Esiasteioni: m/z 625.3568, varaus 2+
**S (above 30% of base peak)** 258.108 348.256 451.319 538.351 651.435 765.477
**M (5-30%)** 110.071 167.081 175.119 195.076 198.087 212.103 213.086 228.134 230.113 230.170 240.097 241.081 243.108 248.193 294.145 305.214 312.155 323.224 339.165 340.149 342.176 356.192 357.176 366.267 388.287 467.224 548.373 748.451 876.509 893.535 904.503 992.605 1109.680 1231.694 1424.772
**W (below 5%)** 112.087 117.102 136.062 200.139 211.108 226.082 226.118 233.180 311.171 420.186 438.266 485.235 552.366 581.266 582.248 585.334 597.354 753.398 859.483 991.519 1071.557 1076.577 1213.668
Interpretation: QEVQNLSK(+304.21) (99%)
Molecular formula: C47[13C]7H93N13[15N]2O18; Mass error: -0.6 ppm; Intensity explained: 65%; Bonds covered: 6 of 7; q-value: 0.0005; From protein: Dihydropyrimidinase-related protein 3 (Dpysl3, Q62952); Protein positions: 150-157; Species: Rattus norvegicus; Residues whose order the peaks leave open: Q1-E2
Ion assignments: 200.139 internal VQ-CO, 228.134 internal VQ, 230.113 a2, 240.097 b2-H2O, 241.081 b2-NH3, 243.108 internal QN, 258.108 b2, 305.214 tag ion, 339.165 b3-H2O, 340.149 b3-NH3, 342.176 internal VQN, 356.192 internal QNL, 357.176 b3, 438.266 y5-H2O 2+, 451.319 y1, 467.224 b4-H2O, 485.235 b4, 538.351 y2, 581.266 b5-H2O, 582.248 b5-NH3, 651.435 y3, 748.451 y4-NH3, 765.477 y4, 876.509 y5-NH3, 893.535 y5, 992.605 y6

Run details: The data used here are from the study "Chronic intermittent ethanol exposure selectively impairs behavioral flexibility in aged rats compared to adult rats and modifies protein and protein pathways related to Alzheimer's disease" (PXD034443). Sample species: Rattus norvegicus. Digestion: trypsin. Data were collected on Q Exactive HF.